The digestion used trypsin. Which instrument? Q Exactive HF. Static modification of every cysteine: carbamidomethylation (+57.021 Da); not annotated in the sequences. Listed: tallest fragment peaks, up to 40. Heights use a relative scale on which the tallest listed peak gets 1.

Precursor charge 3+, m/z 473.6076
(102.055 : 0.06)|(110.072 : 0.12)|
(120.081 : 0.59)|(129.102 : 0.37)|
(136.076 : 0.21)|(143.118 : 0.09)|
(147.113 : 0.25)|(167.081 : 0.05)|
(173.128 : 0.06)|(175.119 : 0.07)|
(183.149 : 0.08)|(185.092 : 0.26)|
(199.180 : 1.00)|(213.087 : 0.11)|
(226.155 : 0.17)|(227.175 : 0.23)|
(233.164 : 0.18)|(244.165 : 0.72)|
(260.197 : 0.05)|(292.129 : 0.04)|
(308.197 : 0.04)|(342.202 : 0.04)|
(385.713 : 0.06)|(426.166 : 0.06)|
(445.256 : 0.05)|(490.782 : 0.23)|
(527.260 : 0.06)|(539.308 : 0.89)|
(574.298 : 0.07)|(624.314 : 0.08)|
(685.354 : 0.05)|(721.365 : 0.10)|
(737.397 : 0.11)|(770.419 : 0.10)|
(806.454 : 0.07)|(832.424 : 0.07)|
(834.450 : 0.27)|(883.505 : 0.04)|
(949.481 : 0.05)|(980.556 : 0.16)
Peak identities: nothing assigned
Assignment: unassigned
Measured neutral mass: 1417.801 Da